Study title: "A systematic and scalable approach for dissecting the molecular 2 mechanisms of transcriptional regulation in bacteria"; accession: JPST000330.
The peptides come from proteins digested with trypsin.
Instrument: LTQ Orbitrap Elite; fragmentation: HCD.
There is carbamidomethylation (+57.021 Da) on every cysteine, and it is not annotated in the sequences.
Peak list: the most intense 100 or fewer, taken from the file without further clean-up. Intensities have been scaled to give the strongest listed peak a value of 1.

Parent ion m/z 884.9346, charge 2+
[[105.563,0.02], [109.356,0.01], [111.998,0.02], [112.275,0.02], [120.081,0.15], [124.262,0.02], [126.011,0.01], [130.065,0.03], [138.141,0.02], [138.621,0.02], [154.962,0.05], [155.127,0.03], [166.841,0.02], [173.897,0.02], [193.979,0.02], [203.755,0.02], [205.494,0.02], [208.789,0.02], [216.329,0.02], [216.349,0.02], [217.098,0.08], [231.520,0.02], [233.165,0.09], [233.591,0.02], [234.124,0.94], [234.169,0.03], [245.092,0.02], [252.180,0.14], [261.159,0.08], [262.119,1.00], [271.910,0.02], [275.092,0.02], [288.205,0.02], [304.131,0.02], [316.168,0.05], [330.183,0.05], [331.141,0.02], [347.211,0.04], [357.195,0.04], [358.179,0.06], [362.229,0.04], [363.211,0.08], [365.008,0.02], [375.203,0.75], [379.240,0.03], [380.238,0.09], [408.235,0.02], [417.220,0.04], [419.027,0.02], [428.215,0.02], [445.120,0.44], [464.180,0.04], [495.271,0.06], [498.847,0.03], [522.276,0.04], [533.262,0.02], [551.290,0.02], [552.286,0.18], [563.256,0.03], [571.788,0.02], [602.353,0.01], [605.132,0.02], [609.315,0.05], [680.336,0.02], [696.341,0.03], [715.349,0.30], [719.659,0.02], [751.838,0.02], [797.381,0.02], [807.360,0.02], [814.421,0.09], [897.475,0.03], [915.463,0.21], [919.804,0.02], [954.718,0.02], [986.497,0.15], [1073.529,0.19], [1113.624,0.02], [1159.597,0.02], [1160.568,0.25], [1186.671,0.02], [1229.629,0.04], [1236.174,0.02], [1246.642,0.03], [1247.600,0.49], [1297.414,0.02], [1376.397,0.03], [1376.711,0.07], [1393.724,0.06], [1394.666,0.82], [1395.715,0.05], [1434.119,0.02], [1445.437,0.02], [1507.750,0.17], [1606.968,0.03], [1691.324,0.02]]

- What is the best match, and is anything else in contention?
  NFIFSSSATVYGDQPK(+8) - confident, 99%

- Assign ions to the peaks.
  155.127: y1
252.180: y2
380.238: y3
495.271: y4
552.286: y5
715.349: y6
814.421: y7
915.463: y8
986.497: y9
1073.529: y10
1160.568: y11
1247.600: y12
1394.666: y13
1507.750: y14
262.119: b2
375.203: b3
522.276: b4
696.341: b6
234.169: y2-H2O
362.229: y3-H2O
363.211: y3-NH3
571.788: y11-H2O++
245.092: b2-NH3
357.195: b3-H2O
358.179: b3-NH3
234.124: a2
347.211: a3
233.165: internal FI-CO
261.159: internal FI
464.180: internal YGDQ
120.081: immonium F

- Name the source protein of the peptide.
  UDP-glucose 4-epimerase (galE, P09147), residues 118 to 133.

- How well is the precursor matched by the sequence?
  The calculated m/z equals 884.9352; accordingly, the error equals -0.7 ppm.

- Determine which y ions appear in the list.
  y1, y2, y3, y4, y5, y6, y7, y8, y9, y10, y11, y12, y13 and y14.